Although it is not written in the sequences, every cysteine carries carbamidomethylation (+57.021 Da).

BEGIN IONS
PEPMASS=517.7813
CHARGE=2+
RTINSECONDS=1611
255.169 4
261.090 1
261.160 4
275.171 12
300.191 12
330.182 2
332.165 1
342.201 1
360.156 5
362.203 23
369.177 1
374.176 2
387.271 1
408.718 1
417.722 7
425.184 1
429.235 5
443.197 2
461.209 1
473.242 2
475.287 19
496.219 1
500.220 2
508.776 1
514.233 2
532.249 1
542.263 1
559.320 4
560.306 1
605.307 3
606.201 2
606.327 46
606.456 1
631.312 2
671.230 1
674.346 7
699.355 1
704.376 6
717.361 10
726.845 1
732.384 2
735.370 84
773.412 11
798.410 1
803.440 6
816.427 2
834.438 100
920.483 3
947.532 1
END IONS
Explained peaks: y3 (275.171) | y4 (362.203) | y5 (475.287) | y6 (606.327) | y7 (735.370) | y8 (834.438) | y8^2 (417.722) | b3 (300.191) | b4 (429.235) | y7-H2O (717.361) | y8-H2O (816.427) | y8-H2O^2 (408.718) | b5-H2O (542.263) | prec-H2O^2 (508.776) | EM internal (261.090) | MLS internal (332.165) | LVE internal (342.201) | VEM internal (360.156) | EML internal (374.176) | EMLS internal (461.209) | LVEM internal (473.242)
Potential peptides:
1. SLVEMLSAGK	confident, 99%
Modifications: none
Theoretical neutral mass: 1033.5478 Da
Share of listed intensity explained: 82%
From protein: Aconitate hydratase (acnA, Q1DCK3)
Location: 391-400
Observed mass: 1033.548 Da

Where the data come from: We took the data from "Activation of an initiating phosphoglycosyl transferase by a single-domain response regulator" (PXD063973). This sample is of Myxococcus xanthus DK 1622 origin. Sample details: strain: DK1622 background; material: cells. Digestion was done with trypsin. Recorded with HCD fragmentation (instrument: Orbitrap Exploris 480).